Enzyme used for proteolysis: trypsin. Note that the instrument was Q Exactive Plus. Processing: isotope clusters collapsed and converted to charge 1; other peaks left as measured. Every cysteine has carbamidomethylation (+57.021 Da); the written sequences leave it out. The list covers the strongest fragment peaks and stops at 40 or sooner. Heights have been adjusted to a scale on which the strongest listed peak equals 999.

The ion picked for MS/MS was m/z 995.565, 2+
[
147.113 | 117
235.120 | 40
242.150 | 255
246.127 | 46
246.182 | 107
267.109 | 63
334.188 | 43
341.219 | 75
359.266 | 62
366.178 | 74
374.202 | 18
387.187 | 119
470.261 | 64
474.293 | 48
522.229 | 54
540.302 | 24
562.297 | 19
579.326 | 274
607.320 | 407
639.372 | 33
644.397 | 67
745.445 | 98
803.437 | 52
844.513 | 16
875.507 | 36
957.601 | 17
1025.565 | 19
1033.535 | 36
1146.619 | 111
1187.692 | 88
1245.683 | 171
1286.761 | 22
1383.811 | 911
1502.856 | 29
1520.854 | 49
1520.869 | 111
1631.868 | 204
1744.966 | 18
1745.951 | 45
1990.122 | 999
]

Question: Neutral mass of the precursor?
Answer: 1989.115 Da = 2 × (m/z − 1.00728).

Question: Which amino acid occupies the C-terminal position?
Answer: Lysine, symbol K.

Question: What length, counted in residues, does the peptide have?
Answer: Peptide length = 18 residues.

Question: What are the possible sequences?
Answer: LQVEHPVTELVTGLDLVK (0.99)

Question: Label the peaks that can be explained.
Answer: [(147.113, "y(1)"), (235.120, "internal HP"), (242.150, "b(2)"), (246.182, "y(2)"), (267.109, "internal EH"), (334.188, "internal HPV"), (341.219, "b(3)"), (359.266, "y(3)"), (366.178, "internal VEH"), (387.187, "internal TGLD"), (470.261, "b(4)"), (474.293, "y(4)"), (540.302, "internal PVTEL"), (579.326, "a(5)"), (607.320, "b(5)"), (639.372, "internal PVTELV"), (644.397, "y(6)"), (745.445, "y(7)"), (803.437, "b(7)"), (844.513, "y(8)"), (957.601, "y(9)"), (1033.535, "b(9)"), (1146.619, "b(10)"), (1187.692, "y(11)"), (1245.683, "b(11)"), (1286.761, "y(12)"), (1383.811, "y(13)"), (1502.856, "y(14)-H2O"), (1520.869, "y(14)"), (1631.868, "b(15)"), (1990.122, "precursor")]

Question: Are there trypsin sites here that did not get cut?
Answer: No site was missed.

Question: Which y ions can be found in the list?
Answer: y1, y2, y3, y4, y6, y7, y8, y9, y11, y12, y13 and y14.

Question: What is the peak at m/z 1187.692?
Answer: m/z 1187.692 = y(11); the last 11 residues (TELVTGLDLVK), charge 1+.